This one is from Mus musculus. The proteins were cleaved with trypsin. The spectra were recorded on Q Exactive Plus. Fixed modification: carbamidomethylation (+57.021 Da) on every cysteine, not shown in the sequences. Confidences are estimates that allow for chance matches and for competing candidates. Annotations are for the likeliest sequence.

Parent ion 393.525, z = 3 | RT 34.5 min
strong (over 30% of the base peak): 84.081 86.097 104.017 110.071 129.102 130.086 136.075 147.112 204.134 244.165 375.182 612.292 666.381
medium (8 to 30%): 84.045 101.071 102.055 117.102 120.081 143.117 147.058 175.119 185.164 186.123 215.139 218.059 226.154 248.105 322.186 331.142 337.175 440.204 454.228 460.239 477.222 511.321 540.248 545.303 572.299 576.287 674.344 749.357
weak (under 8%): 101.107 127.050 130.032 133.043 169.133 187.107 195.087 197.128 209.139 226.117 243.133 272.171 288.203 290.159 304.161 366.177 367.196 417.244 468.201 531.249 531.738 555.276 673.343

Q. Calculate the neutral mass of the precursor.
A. That works out to 1177.553 Da: (m/z − 1.00728) × 3.

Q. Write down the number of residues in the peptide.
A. It has 11 residues.

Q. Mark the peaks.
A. imm. K-NH3 (84.081), imm. L/I (86.097), imm. K (101.107), imm. H (110.071), y1-H2O (129.102), y1-NH3 (130.086), imm. C(cam) (133.043), imm. Y (136.075), y1 (147.112), y2-H2O (186.123), y2-NH3 (187.107), y2 (204.134), internal CGL (331.142), y7-H2O++ (366.177), y3 (367.196), y7++ (375.182), y4 (454.228), y9++ (460.239), internal CGLH (468.201), y10-H2O++ (531.249), y10-NH3++ (531.738), y10++ (540.248), y5 (555.276), y6 (612.292), y7 (749.357)

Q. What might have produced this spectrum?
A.
1) VCGLHGTSYGK (almost certain, 99%)